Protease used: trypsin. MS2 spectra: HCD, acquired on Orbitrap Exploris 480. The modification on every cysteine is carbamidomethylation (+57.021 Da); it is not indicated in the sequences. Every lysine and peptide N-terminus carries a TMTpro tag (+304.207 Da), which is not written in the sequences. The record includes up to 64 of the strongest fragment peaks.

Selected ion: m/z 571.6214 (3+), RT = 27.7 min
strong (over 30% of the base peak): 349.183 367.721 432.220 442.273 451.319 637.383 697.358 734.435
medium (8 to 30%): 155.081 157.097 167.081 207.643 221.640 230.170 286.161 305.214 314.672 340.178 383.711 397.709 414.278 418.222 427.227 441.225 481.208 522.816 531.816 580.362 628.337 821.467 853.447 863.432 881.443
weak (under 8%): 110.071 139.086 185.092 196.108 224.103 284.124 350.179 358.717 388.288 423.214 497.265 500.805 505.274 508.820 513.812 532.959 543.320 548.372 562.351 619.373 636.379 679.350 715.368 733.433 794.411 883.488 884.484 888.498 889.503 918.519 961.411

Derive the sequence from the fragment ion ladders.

The 3+ precursor at m/z 571.6214 corresponds to a neutral mass of 1711.842 Da.

Start at 19.018 (water plus a proton) and follow the y series from the C-terminus:
y1 451.319: +432.301 = K(+304.21)
y2 580.362: +129.043 = E
y3 637.383: +57.021 = G
y4 734.435: +97.052 = P
y5 821.467: +87.032 = S
y6 918.519: +97.052 = P
Remainder from the last y ion to MH+: 794.33 = a gap that this step does not resolve

The b ladder begins at 1.007 (a proton) and is read from the N-terminus:
b1 442.273: +441.266 = H with the terminal +304.21
b 628.337: +186.064 = a gap consistent with W, or A + D, or E + G

Between the cleavages of b 628.337 and y 918.519, by the precursor mass: 167.00 = S(+79.97)

That gives H{186.064}S[Phospho]PSPGEK; these steps do not settle the rest.

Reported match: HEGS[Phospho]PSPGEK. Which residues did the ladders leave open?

Gap 186.064 -> EG (186.064)
Peptide mass: 1711.843 Da (calculated).

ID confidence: almost certain, 99%
Annotation: 110.071: imm H | 155.081: internal PG | 157.097: internal PS-CO | 167.081: internal PS-H2O | 185.092: internal PS | 221.640: b1^2+ | 284.124: internal PGE | 286.161: b2^2+ | 305.214: cleaved tag | 314.672: b3^2+ | 349.183: b4-H3PO4^2+ | 358.717: y4-H2O^2+ | 367.721: y4^2+ | 397.709: b5-H3PO4^2+ | 414.278: a1 | 441.225: b6-H3PO4^2+ | 442.273: b1 | 451.319: y1 | 481.208: b6-H2O^2+ | 543.320: a2 | 562.351: y2-H2O | 580.362: y2 | 619.373: y3-H2O | 628.337: b3 | 637.383: y3 | 697.358: b4-H3PO4 | 734.435: y4 | 794.411: b5-H3PO4 | 821.467: y5 | 881.443: b6-H3PO4 | 918.519: y6 | 961.411: b6-H2O